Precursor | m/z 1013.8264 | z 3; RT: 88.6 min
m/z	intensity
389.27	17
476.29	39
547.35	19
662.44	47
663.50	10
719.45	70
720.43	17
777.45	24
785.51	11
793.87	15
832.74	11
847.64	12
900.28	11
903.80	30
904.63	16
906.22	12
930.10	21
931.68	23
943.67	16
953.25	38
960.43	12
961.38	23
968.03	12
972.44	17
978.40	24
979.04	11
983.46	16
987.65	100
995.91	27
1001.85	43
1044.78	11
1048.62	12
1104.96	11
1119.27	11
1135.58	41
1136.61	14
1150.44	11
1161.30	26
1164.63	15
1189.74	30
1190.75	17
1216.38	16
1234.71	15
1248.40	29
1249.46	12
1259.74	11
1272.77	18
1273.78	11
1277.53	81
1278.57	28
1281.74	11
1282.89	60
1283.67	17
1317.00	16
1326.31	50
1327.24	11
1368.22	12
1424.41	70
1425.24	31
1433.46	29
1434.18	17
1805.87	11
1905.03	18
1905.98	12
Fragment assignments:
389.27: y3+
476.29: y4+
547.35: y5+
662.44: y6+
719.45: y7+
961.38: y9+
1135.58: y10+
1234.71: y11+
785.51: b7+
1164.63: b10+
1277.53: b11+
1805.87: b16+
903.80: b16++
1905.03: b17+
953.25: b17++
1104.96: b19++
1161.30: b20++
1189.74: b21++
1282.89: b23++
1326.31: b24++
1433.46: b26++
1119.27: y20-H2O++
1281.74: y23-H2O++
983.46: b9-H2O+
1259.74: b11-H2O+
1424.41: b26-H2O++
663.50: y6+ M+1
720.43: y7+ M+1
1136.61: y10+ M+1
1278.57: b11+ M+1
1905.98: b17+ M+1
Sequence: VLC(+57.02)SPVESEYISAEQIVC(+71.04)EIGDASTLR
Confidence: strong
Calculated monoisotopic mass: 3038.4577 Da | Precursor error: -0.1 ppm | Matched intensity: 58% | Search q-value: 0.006 | Observed mass: 3038.457 Da | Order not fixed by the main ion series: V1-E7, S8-Y10, S12-I16, T25-L26

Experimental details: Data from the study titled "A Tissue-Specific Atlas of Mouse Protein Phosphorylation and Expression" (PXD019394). Biological source: Mus musculus. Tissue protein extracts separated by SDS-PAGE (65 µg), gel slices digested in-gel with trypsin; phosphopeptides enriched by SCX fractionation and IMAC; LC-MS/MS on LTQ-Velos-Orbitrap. Sample conditions: run type: fraction series; material: brain; extract: whole proteome, in-gel tryptic digest; fraction: 3. Digest: trypsin. Fragmentation was done with CID. Fragment masses are of low resolution, good to about 0.5 m/z.